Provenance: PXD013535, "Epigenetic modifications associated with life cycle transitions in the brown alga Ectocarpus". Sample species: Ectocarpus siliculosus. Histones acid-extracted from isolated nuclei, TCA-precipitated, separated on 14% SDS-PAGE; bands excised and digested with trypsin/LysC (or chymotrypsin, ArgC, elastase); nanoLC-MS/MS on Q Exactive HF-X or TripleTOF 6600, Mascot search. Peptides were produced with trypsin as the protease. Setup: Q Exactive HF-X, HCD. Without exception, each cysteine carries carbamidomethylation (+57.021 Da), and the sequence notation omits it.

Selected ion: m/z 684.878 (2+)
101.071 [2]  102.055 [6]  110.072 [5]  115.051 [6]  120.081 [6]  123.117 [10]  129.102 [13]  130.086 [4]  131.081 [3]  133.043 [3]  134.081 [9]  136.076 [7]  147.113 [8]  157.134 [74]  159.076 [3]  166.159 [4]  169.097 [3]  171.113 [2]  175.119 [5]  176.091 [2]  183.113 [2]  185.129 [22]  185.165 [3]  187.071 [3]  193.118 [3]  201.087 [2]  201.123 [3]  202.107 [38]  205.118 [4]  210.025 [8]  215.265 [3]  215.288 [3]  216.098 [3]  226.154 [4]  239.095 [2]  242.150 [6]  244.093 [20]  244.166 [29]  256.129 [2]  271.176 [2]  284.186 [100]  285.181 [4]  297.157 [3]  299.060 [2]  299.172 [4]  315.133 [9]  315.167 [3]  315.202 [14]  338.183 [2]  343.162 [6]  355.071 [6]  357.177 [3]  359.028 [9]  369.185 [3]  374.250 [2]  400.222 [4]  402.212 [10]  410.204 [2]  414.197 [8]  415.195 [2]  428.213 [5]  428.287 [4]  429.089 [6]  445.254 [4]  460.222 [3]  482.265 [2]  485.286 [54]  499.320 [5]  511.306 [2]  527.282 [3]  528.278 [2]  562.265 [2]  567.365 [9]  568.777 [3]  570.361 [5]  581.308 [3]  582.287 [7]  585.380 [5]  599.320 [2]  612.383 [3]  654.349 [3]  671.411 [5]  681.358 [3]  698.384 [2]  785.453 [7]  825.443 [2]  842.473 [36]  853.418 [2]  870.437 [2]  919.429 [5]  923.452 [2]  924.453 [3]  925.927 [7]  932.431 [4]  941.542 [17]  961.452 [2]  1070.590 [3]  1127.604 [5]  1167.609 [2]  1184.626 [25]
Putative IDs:
#1 AIGGEVGNTAALAPK: confident, 99%
Molecular formula: C59H101N17O20
Calculated mass: 1367.7409 Da
Backbone bonds with an ion: 13 of 14
Measured neutral mass: 1367.741 Da
Order not fixed by the main ion series: A1-I2
Peak assignments: [(102.055, "imm E"), (129.102, "y(1)-H2O"), (130.086, "y(1)-NH3"), (147.113, "y(1)"), (157.134, "a(2)"), (185.129, "b(2)"), (226.154, "y(2)-H2O"), (242.150, "b(3)"), (244.093, "GGE internal"), (244.166, "y(2)"), (271.176, "a(4)"), (299.172, "b(4)"), (315.202, "y(3)"), (343.162, "GGEV internal"), (357.177, "IGGE internal"), (400.222, "a(5)"), (410.204, "b(5)-H2O"), (428.213, "b(5)"), (428.287, "y(4)"), (499.320, "y(5)"), (527.282, "b(6)"), (570.361, "y(6)"), (671.411, "y(7)"), (785.453, "y(8)"), (825.443, "y(9)-NH3"), (842.473, "y(9)"), (870.437, "b(10)"), (923.452, "b(11)-H2O"), (941.542, "y(10)"), (1070.590, "y(11)"), (1127.604, "y(12)"), (1167.609, "y(13)-NH3"), (1184.626, "y(13)")]